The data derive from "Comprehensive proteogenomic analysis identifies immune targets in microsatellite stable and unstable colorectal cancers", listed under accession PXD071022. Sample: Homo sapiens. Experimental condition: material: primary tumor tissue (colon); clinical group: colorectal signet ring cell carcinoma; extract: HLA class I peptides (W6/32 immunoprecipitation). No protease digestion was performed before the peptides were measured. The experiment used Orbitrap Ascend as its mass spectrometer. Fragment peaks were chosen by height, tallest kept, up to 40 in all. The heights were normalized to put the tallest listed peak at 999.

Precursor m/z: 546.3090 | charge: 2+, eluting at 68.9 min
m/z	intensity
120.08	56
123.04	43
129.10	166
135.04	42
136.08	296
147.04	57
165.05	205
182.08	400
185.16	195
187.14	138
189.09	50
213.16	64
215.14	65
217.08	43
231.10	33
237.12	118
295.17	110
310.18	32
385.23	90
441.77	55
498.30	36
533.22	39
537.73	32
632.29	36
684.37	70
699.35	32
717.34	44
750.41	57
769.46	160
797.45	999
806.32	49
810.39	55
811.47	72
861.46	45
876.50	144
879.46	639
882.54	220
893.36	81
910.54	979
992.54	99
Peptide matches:
1. VIEREGLLY (confidence 0.99)
Chemical formula: C50H82N12O15
Calculated monoisotopic mass: 1090.6023 Da
Bonds covered: 7 of 8
Source protein: Cadherin-17 (CDH17, Q12864)
Residues: 71-79
Taxon: Homo sapiens
Order taken from the database: E5-G6
Ion assignments: 182.08 = y1 | 295.17 = y2 | 750.41 = y6 | 879.46 = y7 | 992.54 = y8 | 213.16 = b2 | 498.30 = b4 | 684.37 = b6 | 797.45 = b7 | 910.54 = b8 | 185.16 = a2 | 769.46 = a7 | 882.54 = a8 | 136.08 = Y immonium